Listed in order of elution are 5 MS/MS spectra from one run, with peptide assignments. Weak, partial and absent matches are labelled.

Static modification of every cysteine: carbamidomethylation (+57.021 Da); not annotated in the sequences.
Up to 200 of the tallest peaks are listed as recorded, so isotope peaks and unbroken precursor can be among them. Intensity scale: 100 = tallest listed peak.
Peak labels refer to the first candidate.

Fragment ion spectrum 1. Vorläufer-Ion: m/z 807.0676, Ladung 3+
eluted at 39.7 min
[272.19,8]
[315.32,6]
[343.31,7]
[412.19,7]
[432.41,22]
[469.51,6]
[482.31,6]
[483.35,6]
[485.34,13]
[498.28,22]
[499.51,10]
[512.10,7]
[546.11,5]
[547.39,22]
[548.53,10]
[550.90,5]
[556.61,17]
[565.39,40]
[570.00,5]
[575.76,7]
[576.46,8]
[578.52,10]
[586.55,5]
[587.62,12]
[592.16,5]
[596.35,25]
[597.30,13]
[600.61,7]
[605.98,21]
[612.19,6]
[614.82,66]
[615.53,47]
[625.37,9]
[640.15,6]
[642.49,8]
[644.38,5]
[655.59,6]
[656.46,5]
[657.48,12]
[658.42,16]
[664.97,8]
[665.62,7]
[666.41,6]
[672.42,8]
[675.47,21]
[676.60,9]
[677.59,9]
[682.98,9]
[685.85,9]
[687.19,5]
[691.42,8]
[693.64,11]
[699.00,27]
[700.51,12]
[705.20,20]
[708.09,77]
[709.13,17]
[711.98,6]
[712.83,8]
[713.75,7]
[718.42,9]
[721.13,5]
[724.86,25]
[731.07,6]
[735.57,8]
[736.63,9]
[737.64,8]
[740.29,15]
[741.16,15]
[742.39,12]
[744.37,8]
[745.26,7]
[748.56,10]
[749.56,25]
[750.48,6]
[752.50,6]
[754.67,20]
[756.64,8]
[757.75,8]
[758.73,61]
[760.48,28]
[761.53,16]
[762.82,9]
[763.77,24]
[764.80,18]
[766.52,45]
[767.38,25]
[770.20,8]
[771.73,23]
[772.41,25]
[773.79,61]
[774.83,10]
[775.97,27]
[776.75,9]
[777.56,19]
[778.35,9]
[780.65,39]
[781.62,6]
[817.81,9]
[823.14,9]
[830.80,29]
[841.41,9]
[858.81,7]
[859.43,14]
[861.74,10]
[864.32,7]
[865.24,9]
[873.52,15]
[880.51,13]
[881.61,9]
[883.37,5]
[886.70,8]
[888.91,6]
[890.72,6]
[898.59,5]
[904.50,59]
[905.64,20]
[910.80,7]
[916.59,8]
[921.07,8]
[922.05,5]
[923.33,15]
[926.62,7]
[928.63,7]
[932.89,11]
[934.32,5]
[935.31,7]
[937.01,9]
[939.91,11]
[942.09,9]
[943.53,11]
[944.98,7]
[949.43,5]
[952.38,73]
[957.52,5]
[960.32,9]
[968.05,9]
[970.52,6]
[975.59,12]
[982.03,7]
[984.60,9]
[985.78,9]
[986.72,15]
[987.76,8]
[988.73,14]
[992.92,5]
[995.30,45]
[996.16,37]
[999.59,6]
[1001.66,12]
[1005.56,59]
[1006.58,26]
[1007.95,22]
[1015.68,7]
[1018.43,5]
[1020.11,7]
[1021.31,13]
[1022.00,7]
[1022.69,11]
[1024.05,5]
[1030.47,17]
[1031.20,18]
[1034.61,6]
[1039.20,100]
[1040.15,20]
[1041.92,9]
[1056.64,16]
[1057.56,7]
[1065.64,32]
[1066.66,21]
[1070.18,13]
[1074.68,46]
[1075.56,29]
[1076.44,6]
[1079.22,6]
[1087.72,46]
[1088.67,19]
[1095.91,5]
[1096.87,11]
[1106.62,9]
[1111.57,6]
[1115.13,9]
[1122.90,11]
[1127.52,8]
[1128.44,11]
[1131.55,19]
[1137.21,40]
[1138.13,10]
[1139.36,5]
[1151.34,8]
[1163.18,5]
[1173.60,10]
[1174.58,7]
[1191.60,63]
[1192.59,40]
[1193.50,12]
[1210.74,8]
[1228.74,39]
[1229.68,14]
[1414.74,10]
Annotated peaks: y4 432.41, y5 547.39, y6 675.47, y8 904.50, y9 1005.56, y10 1191.60, y17++ 952.38, y19++ 1039.20, y20++ 1074.68, y22+++ 773.79, b3 272.19, b4 343.31, b8 760.48, b10 928.63, b11 1015.68, b12++ 565.39, b13 1228.74, b13++ 614.82, b14 1414.74, b14++ 708.09, b15++ 758.73, b18++ 937.01, b21++ 1087.72, b22++ 1137.21, y10-H2O 1173.60, b12-H2O 1111.57, y5 13C 548.53, y6 13C 676.60, b8 13C 761.53, y8 13C 905.64, y9 13C 1006.58, y10 13C 1192.59, b13 13C 1229.68
Top hit: TGLASSSRPASNVWTTQQDGEVK
Confidence: firm, 99%
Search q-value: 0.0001; Residues whose order the peaks leave open: G2-L3, S7-R8, P9-A10, T16-Q17, G20-E21

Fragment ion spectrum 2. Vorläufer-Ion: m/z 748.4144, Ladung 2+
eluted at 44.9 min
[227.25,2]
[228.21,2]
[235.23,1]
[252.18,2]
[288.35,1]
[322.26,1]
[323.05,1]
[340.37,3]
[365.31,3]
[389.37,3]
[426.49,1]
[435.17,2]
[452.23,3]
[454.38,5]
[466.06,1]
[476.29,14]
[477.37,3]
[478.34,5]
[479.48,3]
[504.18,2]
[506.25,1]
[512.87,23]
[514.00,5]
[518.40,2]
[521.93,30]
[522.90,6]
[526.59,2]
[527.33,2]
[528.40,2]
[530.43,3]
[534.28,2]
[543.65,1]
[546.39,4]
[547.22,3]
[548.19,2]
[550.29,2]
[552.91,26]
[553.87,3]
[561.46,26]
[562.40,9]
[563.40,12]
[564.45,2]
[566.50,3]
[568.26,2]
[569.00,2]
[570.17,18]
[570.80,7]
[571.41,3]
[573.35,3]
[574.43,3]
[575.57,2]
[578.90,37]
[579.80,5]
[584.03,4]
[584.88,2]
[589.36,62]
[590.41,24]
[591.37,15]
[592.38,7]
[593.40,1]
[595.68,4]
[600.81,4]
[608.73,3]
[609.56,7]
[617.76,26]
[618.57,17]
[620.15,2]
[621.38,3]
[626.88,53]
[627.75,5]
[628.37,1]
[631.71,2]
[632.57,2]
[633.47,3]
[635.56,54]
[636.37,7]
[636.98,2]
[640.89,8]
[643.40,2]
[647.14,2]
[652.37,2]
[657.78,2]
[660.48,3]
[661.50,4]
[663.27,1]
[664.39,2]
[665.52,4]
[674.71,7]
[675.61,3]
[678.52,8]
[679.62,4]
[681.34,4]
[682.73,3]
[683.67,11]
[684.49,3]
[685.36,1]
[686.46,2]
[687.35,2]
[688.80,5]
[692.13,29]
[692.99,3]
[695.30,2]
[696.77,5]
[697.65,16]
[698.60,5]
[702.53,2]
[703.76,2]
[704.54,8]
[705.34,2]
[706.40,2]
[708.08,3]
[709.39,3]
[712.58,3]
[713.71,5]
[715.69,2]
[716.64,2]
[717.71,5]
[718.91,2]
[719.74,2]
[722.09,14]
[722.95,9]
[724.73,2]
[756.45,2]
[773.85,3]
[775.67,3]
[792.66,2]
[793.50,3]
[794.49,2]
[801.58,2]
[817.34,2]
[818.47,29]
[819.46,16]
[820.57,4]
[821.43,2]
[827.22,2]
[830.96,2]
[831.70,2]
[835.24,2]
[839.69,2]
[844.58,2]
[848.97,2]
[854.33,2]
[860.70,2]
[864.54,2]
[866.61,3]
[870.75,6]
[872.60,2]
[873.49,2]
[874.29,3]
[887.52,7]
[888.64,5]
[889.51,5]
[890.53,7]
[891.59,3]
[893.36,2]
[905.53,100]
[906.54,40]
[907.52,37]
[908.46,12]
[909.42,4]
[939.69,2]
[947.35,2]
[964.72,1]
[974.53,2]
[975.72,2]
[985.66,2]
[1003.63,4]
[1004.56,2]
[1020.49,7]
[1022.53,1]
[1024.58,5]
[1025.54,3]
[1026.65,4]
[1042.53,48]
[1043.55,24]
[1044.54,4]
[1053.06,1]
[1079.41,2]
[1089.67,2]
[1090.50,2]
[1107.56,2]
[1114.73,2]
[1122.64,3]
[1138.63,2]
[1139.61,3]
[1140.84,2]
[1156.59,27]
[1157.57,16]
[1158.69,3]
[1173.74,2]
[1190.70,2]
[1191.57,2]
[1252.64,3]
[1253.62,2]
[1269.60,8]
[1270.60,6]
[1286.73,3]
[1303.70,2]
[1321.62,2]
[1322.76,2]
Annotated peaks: y4 476.29, y5 589.36, y6 704.54, y7 818.47, y8 905.53, y9 1042.53, y9++ 521.93, y10 1156.59, y10++ 578.90, y11 1269.60, y11++ 635.56, y12++ 692.13, b2 227.25, b3 340.37, b5 591.37, b9 1020.49, b10 1107.56, y9-H2O++ 512.87, y10-NH3 1139.61, y11-NH3 1252.64, b5-H2O 573.35, b5-NH3 574.43, b6-H2O 660.48, b10-H2O 1089.67, b11-NH3 1191.57, b12-H2O 1303.70, a5 563.40, y4 13C 477.37, y5 13C 590.41, b5 13C 592.38, y7 13C 819.46, y8 13C 906.54, y9 13C 1043.55, b10-H2O 13C 1090.50, y10 13C 1157.57, y11-NH3 13C 1253.62, y11 13C 1270.60
Top hit: LLLNHSNDLSTIR
Confidence: firm, 99%
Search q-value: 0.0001; Residues whose order the peaks leave open: T11-R13

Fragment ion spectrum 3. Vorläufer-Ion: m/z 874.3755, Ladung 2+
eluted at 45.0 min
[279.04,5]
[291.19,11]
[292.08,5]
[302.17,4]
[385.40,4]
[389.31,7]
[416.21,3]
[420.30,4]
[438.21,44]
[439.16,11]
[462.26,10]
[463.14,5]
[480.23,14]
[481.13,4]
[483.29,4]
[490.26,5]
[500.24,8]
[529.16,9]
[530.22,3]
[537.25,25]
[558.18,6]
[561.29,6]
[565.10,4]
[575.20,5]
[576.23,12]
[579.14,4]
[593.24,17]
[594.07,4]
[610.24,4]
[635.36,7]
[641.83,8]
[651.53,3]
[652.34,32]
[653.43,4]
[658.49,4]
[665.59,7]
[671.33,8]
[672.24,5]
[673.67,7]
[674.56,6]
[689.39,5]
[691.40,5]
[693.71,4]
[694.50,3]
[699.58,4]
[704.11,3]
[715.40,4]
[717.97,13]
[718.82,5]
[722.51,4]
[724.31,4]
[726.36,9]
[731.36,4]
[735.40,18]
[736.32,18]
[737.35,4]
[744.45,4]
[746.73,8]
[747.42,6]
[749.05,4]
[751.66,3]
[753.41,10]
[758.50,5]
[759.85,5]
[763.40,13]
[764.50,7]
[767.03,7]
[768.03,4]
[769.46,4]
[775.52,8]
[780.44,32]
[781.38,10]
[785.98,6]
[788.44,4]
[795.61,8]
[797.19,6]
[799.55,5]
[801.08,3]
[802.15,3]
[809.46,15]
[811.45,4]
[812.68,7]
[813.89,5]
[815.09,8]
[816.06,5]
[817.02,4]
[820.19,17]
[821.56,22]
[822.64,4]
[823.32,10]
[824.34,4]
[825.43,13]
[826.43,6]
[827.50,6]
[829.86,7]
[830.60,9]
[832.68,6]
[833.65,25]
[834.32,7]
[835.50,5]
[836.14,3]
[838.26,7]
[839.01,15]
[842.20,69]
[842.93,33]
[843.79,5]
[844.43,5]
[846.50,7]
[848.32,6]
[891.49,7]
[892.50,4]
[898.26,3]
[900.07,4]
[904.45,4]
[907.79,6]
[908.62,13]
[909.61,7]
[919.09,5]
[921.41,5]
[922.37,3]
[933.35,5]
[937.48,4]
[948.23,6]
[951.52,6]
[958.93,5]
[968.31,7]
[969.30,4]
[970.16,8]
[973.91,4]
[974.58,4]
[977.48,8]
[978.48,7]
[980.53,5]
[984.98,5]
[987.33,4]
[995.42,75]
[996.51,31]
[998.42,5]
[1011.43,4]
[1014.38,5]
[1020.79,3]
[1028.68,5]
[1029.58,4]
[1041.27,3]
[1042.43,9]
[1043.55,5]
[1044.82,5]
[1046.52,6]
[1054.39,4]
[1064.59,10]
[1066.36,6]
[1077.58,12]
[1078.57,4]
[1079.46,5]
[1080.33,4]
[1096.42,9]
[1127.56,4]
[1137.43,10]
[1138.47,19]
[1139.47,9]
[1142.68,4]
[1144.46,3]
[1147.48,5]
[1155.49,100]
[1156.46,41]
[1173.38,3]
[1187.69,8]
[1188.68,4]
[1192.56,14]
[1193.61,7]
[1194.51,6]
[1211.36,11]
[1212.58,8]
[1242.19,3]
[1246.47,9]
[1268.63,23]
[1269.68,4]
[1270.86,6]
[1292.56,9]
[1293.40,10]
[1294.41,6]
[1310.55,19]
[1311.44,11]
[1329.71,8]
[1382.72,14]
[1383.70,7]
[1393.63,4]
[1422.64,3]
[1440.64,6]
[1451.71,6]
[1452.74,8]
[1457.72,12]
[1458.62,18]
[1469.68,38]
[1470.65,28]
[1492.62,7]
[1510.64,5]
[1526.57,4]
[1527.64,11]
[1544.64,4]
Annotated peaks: y3 291.19, y4 438.21, y5 537.25, y6 652.34, y7 780.44, y9 995.42, y10 1155.49, y11 1268.63, y12 1382.72, y13 1469.68, b2 279.04, b4 480.23, b5 593.24, b6 753.41, b8 968.31, b9 1096.42, b10 1211.36, b11 1310.55, b12 1457.72, b13 1544.64, y7-NH3 763.40, y9-H2O 977.48, y10-NH3 1138.47, y13-H2O 1451.71, b5-H2O 575.20, b5-NH3 576.23, b6-NH3 736.32, b7-NH3 823.32, b9-NH3 1079.46, b11-H2O 1292.56, b13-H2O 1526.57, b13-NH3 1527.64, y13++ or b6-H2O 735.40, y4 13C 439.16, b4 13C 481.13, b5 13C 594.07, y6 13C 653.43, b6-NH3 13C 737.35, y7-NH3 13C 764.50, y7 13C 781.38, b7-NH3 13C 824.34, b8 13C 969.30, y9 13C 996.51, b9-NH3 13C 1080.33, y10-NH3 13C 1139.47, y10 13C 1156.46, y11 13C 1269.68, b11 13C 1311.44, y12 13C 1383.70, y13 13C 1470.65
Top hit: MM[Oxidation]SNLCSQQDVFSGK
Confidence: fair, 80%
Runners-up: M[Oxidation]MSNLCSQQDVFSGK [speculative, 20%]
Positional isomers that this scan does not fully resolve.

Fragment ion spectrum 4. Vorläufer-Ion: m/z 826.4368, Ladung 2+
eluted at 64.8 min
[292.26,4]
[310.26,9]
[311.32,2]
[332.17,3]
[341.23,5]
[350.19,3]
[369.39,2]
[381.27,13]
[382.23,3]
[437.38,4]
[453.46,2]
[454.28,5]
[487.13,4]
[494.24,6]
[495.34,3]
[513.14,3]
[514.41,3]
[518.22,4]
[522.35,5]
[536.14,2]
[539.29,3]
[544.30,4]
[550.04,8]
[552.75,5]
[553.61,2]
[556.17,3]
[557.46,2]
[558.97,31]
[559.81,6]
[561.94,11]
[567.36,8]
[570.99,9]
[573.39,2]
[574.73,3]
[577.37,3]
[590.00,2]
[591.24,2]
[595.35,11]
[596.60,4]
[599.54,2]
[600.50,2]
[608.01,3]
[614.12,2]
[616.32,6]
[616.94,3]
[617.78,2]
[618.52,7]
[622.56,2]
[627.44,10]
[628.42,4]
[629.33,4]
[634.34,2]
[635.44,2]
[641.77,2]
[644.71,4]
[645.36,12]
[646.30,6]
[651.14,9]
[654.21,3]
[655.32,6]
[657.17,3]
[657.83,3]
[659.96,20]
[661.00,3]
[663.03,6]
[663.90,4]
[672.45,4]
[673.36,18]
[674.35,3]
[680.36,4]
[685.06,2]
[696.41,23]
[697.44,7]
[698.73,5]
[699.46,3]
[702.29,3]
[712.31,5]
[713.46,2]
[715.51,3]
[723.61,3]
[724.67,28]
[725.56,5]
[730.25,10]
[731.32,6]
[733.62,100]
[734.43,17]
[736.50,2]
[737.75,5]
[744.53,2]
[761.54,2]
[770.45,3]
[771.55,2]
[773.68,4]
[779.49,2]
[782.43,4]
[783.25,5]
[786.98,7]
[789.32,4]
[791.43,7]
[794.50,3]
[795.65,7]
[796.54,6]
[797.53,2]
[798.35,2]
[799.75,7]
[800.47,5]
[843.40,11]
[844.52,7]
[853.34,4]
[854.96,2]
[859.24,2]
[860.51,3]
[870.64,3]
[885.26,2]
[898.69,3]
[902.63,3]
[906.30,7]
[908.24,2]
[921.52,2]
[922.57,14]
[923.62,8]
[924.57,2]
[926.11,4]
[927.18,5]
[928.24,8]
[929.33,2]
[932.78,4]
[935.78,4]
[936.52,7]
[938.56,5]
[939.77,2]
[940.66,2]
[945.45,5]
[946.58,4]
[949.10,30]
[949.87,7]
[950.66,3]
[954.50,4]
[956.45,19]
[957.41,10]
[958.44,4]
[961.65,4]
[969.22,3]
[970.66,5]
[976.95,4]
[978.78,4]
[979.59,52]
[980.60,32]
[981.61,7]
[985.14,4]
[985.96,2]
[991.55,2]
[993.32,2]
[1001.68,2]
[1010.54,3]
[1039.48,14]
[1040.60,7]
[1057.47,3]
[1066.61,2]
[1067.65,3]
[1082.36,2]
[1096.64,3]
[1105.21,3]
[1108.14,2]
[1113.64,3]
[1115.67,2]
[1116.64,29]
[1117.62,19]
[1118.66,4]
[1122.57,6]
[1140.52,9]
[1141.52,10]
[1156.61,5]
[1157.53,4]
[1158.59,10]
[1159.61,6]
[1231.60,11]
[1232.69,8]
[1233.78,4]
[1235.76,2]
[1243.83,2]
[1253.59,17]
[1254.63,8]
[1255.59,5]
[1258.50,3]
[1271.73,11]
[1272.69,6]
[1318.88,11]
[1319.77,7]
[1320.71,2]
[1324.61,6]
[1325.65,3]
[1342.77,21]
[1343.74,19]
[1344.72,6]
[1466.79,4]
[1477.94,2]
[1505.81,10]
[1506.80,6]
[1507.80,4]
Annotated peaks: y2 310.26, y3 381.27, y4 494.24, y5 595.35, y6 696.41, y8 922.57, y9 979.59, y10 1116.64, y10++ 558.97, y11 1231.60, y12++ 659.96, y13++ 733.62, b6 673.36, b7 730.25, b8 843.40, b9 956.45, b10 1057.47, b11 1158.59, b12 1271.73, b13 1342.77, b14 1505.81, y5-H2O 577.37, y7-H2O 791.43, y10-H2O++ 550.04, b5-H2O 518.22, b6-H2O 655.32, b7-H2O 712.31, b10-H2O 1039.48, b11-H2O 1140.52, b12-H2O 1253.59, a6 645.36, y3 13C 382.23, b6 13C 674.35, y6 13C 697.44, b7-H2O 13C 713.46, b8 13C 844.52, y8 13C 923.62, b9 13C 957.41, y9 13C 980.60, b10-H2O 13C 1040.60, y10 13C 1117.62, b11 13C 1159.61, y11 13C 1232.69, b12-H2O 13C 1254.63, b12 13C 1272.69, b13 13C 1343.74, b14 13C 1506.80
Top hit: SVFSDHGLLTTIAYK
Confidence: firm, 99%
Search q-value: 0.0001; Residues whose order the peaks leave open: S1-V2

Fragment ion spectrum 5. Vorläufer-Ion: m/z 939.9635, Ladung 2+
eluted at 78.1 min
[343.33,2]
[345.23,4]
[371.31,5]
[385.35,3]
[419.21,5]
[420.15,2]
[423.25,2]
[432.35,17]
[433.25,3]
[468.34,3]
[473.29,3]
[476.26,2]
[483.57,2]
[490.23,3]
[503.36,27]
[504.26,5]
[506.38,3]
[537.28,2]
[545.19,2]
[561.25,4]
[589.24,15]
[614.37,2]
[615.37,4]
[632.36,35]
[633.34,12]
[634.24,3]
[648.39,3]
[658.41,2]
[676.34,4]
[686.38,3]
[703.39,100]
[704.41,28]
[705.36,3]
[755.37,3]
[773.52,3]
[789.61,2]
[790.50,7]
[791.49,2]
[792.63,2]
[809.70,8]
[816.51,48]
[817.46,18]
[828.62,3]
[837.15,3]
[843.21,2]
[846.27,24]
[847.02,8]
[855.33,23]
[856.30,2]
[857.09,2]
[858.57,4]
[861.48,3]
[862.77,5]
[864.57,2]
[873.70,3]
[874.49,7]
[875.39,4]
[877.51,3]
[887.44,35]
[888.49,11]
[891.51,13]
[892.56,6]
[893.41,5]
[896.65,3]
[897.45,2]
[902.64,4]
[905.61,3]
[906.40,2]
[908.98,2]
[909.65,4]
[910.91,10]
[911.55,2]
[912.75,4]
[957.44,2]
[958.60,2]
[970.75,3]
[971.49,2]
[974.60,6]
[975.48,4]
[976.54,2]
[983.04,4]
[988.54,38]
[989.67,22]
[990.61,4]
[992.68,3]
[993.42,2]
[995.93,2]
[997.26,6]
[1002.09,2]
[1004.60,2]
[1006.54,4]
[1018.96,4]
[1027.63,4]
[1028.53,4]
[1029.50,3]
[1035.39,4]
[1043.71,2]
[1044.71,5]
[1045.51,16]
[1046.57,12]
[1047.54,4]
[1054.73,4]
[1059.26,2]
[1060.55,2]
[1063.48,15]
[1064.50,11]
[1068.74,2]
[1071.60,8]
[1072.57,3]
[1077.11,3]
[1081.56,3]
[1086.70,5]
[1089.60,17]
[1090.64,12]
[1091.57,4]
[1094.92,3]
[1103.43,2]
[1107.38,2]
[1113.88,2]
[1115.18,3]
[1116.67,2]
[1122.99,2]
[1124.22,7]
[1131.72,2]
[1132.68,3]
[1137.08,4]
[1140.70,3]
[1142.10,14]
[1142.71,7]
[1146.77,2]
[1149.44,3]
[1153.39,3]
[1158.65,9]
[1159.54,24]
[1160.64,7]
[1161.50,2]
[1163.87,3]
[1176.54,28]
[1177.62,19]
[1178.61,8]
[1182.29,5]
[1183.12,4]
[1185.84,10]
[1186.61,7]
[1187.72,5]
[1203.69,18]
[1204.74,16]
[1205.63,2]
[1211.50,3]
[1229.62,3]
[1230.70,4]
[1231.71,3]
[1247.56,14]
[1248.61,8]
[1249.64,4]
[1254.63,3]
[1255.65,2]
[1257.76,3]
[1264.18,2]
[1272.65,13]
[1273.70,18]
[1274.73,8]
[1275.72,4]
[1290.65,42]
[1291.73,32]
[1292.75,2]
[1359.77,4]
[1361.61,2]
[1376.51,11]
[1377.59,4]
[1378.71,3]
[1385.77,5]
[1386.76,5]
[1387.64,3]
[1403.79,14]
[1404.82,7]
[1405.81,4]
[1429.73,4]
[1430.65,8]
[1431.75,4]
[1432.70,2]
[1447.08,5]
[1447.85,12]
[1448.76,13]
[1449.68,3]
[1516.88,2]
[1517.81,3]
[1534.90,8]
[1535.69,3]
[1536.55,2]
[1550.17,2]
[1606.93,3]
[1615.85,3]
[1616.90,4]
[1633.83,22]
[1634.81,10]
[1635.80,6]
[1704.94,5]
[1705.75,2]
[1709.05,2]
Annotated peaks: y3 432.35, y7 816.51, y11 1273.70, y13 1516.88, y14++ 809.70, b10 1063.48, b14 1447.85, y16-H2O++ 887.44, b4-H2O 345.23, b6-NH3 589.24, b14-H2O 1429.73, b14-NH3 1430.65, y9 or b10-H2O 1045.51, y3 13C 433.25, b10 13C 1064.50, y11 13C 1274.73, b14-NH3 13C 1431.75, b14 13C 1448.76
Top hit: SSSTRSIDTQTPSVQER
Confidence: fair, 80%

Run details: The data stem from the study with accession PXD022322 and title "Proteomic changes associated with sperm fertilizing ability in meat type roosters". The sample analysed here came from Gallus gallus. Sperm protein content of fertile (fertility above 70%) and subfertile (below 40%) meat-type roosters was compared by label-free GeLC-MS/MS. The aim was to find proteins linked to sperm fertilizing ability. Sperm proteins separated by SDS-PAGE, gel slices reduced, alkylated, trypsin digested; nanoLC (C18, 90 min gradient) on LTQ Orbitrap Velos, positive DDA, CID, triplicate injections. The protease used was trypsin. Instrument | LTQ Orbitrap Velos. The fragment scans are low resolution (about ±0.5 m/z).